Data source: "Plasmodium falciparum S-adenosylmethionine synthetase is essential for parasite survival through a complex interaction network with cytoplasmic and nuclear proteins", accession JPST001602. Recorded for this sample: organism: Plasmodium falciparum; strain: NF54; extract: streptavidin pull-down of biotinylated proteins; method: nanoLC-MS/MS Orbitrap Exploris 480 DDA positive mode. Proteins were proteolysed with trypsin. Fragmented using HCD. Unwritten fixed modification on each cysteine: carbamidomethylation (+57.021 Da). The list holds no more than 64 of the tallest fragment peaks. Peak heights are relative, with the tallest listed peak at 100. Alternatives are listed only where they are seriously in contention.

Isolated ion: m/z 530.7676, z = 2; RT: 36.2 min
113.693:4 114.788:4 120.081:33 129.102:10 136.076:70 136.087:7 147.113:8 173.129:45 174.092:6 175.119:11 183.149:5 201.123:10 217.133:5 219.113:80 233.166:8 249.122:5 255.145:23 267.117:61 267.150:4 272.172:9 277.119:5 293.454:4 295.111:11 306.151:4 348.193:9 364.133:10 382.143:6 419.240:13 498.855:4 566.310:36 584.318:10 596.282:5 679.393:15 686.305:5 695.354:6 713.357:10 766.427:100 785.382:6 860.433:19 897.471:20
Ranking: {"YMSIFFPR": 0.99}
PTMs: none
Elemental formula: C52H73N11O11S
Calculated monoisotopic mass: 1059.5212 Da
Explained intensity: 68%
Bonds covered: 7 of 7
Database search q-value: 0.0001
Peak identities: [(766.427, "y(6)"), (136.076, "immonium Y"), (267.117, "a(2)"), (173.129, "internal SI-CO"), (566.310, "y(4)"), (120.081, "immonium F"), (255.145, "y(2)-NH3"), (897.471, "y(7)"), (679.393, "y(5)"), (419.240, "y(3)"), (295.111, "b(2)"), (175.119, "y(1)"), (201.123, "internal SI"), (364.133, "b(3)-H2O"), (348.193, "internal SIF"), (272.172, "y(2)"), (382.143, "b(3)")]